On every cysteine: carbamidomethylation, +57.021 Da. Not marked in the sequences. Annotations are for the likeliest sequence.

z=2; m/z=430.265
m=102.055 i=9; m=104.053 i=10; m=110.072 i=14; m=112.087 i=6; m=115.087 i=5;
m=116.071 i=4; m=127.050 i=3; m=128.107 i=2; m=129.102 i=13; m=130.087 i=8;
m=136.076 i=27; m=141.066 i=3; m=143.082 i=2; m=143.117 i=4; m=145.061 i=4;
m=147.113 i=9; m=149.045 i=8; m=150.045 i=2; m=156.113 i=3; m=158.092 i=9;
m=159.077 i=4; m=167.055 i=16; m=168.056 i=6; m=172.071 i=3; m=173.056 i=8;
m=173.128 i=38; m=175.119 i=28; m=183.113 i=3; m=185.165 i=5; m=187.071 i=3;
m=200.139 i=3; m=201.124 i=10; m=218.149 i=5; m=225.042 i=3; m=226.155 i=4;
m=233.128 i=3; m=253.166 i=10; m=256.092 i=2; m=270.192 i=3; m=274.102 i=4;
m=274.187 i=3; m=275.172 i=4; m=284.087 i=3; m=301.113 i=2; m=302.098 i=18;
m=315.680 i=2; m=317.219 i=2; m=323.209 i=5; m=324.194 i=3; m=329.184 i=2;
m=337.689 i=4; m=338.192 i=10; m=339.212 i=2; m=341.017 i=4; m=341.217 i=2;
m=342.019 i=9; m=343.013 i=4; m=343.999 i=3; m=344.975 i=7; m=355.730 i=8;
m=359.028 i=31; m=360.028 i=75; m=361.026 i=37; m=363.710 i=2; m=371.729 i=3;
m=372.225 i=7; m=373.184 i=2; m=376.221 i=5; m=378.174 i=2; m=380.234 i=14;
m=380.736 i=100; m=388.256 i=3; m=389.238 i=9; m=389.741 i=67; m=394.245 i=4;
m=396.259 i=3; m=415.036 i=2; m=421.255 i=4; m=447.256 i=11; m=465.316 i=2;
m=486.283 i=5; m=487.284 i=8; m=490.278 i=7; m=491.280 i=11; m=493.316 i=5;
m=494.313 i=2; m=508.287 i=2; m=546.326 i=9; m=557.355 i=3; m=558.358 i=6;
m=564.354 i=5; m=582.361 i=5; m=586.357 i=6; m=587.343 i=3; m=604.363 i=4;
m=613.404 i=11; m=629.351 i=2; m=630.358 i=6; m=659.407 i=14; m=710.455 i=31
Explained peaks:
147.113	y1
218.149	y2
275.172	y3
376.221	y4
447.256	y5
546.326	y6
659.407	y7
201.124	b2
129.102	y1-18
130.087	y1-17
200.139	y2-18
183.113	b2-18
173.128	a2
421.255	precursor-18^2+
Peptide: SIIVATGAK
Match confidence: probable
Modified residues: none; Intensity explained: 14%; Measured neutral mass: 858.515 Da

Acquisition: Proteins were subjected to digestion with trypsin. MS/MS on Q Exactive HF, fragmentation by HCD.